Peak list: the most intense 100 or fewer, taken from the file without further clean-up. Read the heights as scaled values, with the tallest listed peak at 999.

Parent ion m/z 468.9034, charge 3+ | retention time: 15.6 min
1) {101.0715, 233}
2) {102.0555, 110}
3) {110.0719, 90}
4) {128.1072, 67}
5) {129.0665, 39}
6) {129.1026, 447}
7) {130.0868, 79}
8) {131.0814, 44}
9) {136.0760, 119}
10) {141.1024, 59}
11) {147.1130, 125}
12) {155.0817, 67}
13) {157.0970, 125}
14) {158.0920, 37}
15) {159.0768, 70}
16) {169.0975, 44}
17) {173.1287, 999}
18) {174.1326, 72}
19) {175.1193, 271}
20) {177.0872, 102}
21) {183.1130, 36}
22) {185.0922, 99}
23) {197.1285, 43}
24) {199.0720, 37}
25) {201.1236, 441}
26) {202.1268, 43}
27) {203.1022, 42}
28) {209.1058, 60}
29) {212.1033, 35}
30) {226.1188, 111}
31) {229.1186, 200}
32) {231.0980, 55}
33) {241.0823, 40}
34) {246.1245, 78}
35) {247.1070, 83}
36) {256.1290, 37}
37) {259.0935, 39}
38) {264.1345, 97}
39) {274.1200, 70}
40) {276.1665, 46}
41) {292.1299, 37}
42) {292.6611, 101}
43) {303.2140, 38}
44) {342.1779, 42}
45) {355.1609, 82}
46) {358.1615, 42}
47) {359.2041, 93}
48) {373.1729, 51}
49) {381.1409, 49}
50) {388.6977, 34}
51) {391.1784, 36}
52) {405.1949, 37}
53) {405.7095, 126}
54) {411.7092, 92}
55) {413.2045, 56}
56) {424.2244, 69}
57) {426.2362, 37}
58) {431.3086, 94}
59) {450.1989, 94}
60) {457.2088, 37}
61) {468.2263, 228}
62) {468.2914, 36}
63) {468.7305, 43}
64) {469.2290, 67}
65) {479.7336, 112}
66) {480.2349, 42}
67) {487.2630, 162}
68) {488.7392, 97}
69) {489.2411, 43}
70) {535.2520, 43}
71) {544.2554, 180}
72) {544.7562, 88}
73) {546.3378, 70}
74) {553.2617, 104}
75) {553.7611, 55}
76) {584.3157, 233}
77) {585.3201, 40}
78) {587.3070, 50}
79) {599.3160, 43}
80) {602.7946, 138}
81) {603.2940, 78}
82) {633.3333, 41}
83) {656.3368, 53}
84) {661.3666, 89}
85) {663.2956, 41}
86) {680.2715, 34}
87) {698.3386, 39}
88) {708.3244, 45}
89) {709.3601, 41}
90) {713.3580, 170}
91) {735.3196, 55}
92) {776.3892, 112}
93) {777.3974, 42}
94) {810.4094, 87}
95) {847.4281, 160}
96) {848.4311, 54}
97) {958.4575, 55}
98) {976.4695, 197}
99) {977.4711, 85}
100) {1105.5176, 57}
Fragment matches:
175.1193 y1
303.2140 y2
431.3086 y3
546.3378 y4
661.3666 y5
776.3892 y6
388.6977 y6²⁺
847.4281 y7
976.4695 y8
488.7392 y8²⁺
1105.5176 y9
553.2617 y9²⁺
602.7946 y10²⁺
201.1236 b2
158.0920 y1-NH3
958.4575 y8-H2O
479.7336 y8-H2O²⁺
544.2554 y9-H2O²⁺
183.1130 b2-H2O
173.1287 a2
358.1615 internal VEE
102.0555 Imm-E
174.1326 a2 M+1
202.1268 b2 M+1
480.2349 y8-H2O²⁺ M+1
489.2411 y8²⁺ M+1
544.7562 y9-H2O²⁺ M+1
553.7611 y9²⁺ M+1
603.2940 y10²⁺ M+1
777.3974 y6 M+1
848.4311 y7 M+1
977.4711 y8 M+1
Sequence: TVVEEADDDKKR [secure, 99%]
Modified residues: none
Elemental formula: C57H97N17O24
Theoretical neutral mass: 1403.6892 Da
Error: -0.6 ppm
Intensity explained: 43%
Bonds covered: 10 of 11
Protein: Beta-catenin-like protein 1 (CTNNBL1, Q8WYA6)
Protein's organism: Homo sapiens
Precursor neutral mass: 1403.688 Da

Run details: The sample was sourced from Homo sapiens. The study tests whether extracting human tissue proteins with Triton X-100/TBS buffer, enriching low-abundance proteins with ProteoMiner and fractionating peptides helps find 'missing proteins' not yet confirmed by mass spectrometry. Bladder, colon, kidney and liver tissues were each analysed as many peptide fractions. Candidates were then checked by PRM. The peptide ions were fragmented by HCD.